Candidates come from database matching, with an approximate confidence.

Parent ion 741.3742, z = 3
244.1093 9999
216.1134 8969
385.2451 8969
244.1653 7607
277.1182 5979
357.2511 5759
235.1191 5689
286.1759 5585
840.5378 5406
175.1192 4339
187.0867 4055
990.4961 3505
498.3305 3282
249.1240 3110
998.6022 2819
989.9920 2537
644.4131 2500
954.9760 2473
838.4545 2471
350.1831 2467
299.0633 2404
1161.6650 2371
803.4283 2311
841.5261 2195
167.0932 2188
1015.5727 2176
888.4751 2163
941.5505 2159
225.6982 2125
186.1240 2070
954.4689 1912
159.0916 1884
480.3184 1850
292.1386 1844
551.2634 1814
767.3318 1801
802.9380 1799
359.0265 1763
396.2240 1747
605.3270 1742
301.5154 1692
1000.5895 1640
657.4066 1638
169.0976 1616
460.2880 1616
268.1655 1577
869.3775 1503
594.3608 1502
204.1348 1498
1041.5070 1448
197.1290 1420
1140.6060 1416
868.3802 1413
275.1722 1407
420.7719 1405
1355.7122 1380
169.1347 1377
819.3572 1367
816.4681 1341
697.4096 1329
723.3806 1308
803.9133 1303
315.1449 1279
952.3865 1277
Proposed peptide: GWASNTYSGHYSAPVALK(cam)AGK
Conf.: 90%
Lower-ranked matches: n/a
Mods: carbamidomethylation on K18
Molecular formula: C100H148N28O30
Theoretical neutral mass: 2221.0916 Da
Intensity explained: 33%
Cleavages seen: 10 of 20
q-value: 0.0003
Neutral mass: 2221.101 Da
Peak labels:
b2+: 244.1093
a2+: 216.1134
y8+: 840.5378
y19++ isotope: 990.4961
y10+: 998.6022
y19++: 989.9920
y6+: 644.4131
y18++ isotope: 954.9760
y11+: 1161.6650
y15++: 803.4283
y2-H2O+: 186.1240
y18++: 954.4689
Imm-W: 159.0916
y4+: 460.2880
int(APV): 268.1655
y2+: 204.1348
y3+: 275.1722
y8++: 420.7719
b3+: 315.1449

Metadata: Source species: Streptomyces peucetius subsp. caesius. The digest was prepared with trypsin. Acquired on Q Exactive HF with HCD.